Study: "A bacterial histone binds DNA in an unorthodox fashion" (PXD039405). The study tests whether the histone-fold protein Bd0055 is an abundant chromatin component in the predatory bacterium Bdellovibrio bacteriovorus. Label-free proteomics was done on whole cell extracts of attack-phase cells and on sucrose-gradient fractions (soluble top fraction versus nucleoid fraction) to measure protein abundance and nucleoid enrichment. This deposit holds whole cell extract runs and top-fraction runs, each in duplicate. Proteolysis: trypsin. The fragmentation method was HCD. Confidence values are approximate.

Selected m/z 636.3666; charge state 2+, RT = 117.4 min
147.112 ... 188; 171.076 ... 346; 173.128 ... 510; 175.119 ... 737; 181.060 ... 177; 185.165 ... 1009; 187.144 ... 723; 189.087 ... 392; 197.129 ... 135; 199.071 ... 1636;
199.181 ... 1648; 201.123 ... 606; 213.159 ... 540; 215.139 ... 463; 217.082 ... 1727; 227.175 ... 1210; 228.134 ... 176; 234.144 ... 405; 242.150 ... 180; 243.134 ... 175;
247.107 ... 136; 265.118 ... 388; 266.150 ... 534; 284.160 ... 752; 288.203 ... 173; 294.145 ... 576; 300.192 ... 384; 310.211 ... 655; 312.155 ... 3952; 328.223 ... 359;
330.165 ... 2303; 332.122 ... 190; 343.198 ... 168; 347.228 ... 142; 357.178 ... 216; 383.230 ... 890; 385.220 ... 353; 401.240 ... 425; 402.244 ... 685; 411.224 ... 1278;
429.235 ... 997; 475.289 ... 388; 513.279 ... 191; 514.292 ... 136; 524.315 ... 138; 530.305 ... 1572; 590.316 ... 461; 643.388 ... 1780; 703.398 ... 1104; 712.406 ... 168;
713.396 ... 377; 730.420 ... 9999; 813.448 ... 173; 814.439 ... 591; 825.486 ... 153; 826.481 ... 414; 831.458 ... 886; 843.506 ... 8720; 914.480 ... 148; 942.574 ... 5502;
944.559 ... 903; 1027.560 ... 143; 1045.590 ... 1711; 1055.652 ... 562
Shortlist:
1) ESIVISLQNLR: 0.99
Error: -4.6 ppm; Intensity explained: 73%; Cleavages seen: 9 of 10; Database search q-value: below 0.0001; Taxon: Bdellovibrio bacteriovorus; Measured neutral mass: 1270.719 Da
Ions assigned:
* 730.420 = y6
* 843.506 = y7
* 942.574 = y8
* 312.155 = b3-H2O
* 330.165 = b3
* 643.388 = y5
* 217.082 = b2
* 199.071 = b2-H2O
* 530.305 = y4
* 411.224 = b4-H2O
* 185.165 = int IV-CO
* 429.235 = b4
* 175.119 = y1
* 402.244 = y3
* 201.123 = int SI
* 1055.652 = y9
* 213.159 = int IV
* 173.128 = int SI-CO
* 401.240 = a4
* 826.481 = y7-NH3
* 189.087 = a2
* 300.192 = int SIV
* 713.396 = y6-NH3
* 385.220 = y3-NH3
* 513.279 = y4-NH3
* 242.150 = int LQ
* 228.134 = int NL
* 288.203 = y2
* 712.406 = y6-H2O
Likely co-fragmented peptide: ILTLQLDQLSK (2+), giving y1 147.112, b2 227.175, y2 234.144, b3 328.223, y3 347.228, y4 475.289, y5 590.316, y6 703.398, y7 831.458, y9 1045.590